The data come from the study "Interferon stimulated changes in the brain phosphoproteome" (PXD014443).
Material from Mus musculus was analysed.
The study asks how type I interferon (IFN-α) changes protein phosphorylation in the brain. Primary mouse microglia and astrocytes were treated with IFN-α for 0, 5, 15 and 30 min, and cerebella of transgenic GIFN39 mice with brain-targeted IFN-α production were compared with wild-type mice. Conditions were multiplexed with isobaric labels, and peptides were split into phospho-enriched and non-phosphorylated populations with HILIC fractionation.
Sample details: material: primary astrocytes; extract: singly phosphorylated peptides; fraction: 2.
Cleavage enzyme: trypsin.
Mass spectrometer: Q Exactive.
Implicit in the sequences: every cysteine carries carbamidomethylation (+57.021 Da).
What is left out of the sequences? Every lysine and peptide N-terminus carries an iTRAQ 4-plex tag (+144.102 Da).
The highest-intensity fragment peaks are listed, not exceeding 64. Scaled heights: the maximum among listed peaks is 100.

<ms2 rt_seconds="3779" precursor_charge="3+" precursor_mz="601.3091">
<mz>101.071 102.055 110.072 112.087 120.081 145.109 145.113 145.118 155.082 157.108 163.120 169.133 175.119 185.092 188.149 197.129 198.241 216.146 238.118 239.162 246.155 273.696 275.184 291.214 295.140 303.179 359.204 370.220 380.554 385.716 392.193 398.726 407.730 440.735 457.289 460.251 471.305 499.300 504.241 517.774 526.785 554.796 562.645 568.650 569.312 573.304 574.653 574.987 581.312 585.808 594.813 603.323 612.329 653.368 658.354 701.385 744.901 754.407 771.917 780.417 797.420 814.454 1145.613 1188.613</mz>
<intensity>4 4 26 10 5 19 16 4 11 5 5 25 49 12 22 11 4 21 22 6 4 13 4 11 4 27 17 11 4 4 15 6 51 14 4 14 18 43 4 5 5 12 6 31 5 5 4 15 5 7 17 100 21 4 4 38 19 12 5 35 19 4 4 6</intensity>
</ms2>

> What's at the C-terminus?
Arginine [R].

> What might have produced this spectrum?
ASPVPGPGT(ph)PTRTPSR 99%

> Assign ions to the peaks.
imm(R-NH3)	112.09
intact tag	145.11
internal PG	155.08
y1-H2O	157.11
internal PV-CO	169.13
y1	175.12
internal SP	185.09
a1	188.15
internal PV	197.13
b1	216.15
a2	275.18
b2	303.18
y3	359.20
y7-H2O^2	398.73
y7^2	407.73
y4	460.25
a4	471.31
b4	499.30
y11-H3PO4^2	554.80
p-H3PO4^3	568.65
y12-H3PO4^2	603.32
b6	653.37
y14-H3PO4^2	701.39
y15-H3PO4^2	744.90
y7-NH3	797.42
y7	814.45